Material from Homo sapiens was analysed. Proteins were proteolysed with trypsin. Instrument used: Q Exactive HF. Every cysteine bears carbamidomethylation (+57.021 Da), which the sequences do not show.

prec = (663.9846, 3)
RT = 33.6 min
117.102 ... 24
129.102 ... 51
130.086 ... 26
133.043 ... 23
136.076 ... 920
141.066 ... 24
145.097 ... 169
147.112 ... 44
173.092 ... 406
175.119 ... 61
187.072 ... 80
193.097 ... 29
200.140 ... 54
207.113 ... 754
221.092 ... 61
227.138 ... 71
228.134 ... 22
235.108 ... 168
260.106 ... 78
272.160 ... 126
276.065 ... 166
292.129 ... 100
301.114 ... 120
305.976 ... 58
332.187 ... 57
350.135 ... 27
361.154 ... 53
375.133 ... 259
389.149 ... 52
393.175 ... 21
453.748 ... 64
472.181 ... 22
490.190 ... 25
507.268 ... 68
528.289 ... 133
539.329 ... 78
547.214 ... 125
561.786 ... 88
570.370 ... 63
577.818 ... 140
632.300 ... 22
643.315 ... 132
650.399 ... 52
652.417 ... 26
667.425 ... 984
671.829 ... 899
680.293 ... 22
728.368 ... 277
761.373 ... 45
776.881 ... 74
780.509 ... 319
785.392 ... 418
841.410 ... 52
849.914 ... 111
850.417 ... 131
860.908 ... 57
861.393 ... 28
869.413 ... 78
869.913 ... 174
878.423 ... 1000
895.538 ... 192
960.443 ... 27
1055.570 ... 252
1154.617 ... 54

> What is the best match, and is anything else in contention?
AYGENIGYSEKDRFQGR, 0.99

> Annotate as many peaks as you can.
y_15++: 878.423
imm. Y: 136.076
y_11++: 671.829
a_2: 207.113
y_13++: 785.392
y_12++: 728.368
y_15-NH3++: 869.913
b_2: 235.108
y_10++: 643.315
y_14++ M+1: 850.417
internal GEN: 301.114
y_14++: 849.914
b_3: 292.129
y_9++: 561.786
internal GE: 187.072
y_15-H2O++: 869.413
y_13-NH3++: 776.881
y_4: 507.268
y_7++: 453.748
internal YG: 221.092
y_1: 175.119
y_5++: 332.187
internal NI-CO: 200.140
y_6-NH3: 761.373
internal YG-CO: 193.097
internal YGE: 350.135
internal NI: 228.134
Further peaks fit a co-eluting peptide: TAVCDIPPRGLK (2+), giving y_1 147.112, b_2 173.092, b_3 272.160, b_5 547.214, y_5 570.370, y_6 667.425, y_7 780.509, y_8 895.538, y_9 1055.570